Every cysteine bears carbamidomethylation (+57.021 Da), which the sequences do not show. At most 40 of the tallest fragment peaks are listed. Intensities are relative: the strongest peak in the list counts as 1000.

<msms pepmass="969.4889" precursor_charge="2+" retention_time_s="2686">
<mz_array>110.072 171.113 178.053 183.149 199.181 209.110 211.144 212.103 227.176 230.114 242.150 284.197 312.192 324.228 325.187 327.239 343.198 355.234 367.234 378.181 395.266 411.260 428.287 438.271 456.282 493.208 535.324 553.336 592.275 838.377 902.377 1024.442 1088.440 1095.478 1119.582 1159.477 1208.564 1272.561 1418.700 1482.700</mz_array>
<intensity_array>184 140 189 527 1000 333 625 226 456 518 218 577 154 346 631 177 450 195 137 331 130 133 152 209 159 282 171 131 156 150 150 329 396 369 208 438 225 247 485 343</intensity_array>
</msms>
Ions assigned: 378.181 -> y3 +CAK; 493.208 -> y4 +D; 592.275 -> y5 +V; 902.377 -> y7 +YM(ox); 1088.440 -> y9 +GE; 1159.477 -> y10 +A; 1272.561 -> y11 +I; 1482.700 -> y13 +PI; 227.176 -> b2 +LI; 284.197 -> b3 +G; 355.234 -> b4 +A; 456.282 -> b5 +T; 553.336 -> b6 +P; 838.377 -> y7-CH4SO; 1024.442 -> y9-CH4SO; 1095.478 -> y10-CH4SO; 1208.564 -> y11-CH4SO; 1418.700 -> y13-CH4SO; 438.271 -> b5-H2O; 535.324 -> b6-H2O; 199.181 -> a2; 327.239 -> a4; 428.287 -> a5; 171.113 -> internal-IG; 183.149 -> internal-PI-CO; 211.144 -> internal-PI; 212.103 -> internal-GAT-H2O; 230.114 -> internal-GAT; 242.150 -> internal-IGA; 312.192 -> internal-TPI; 324.228 -> internal-PII; 343.198 -> internal-IGAT; 395.266 -> internal-PIIA
Proposed peptide: LIGATPIIAGEYM(ox)VDCAK
Estimated confidence: 0.99
Mods: oxidation on M13 | Elemental formula: C85H140N20O27S2 | Precursor error: -0.3 ppm | Matched intensity: 85% | Cleavages seen: 12 of 17 | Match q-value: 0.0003 | From protein: Uncharacterized protein (BOX15_Mlig006455g3, A0A267DDF3) | Residues: 297-314 | Organism: Macrostomum lignano | Precursor neutral mass: 1936.963 Da | Order not fixed by the main ion series: G10-E11, Y12-M13, C16-K18

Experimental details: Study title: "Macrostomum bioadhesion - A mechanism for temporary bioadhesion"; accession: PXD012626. The sample was sourced from Macrostomum lignano. Sample conditions: strain: DV1; material: tail tissue; extract: deglycosylated. Peptides were produced with trypsin as the protease. MS instrument: Q Exactive | fragmentation: HCD.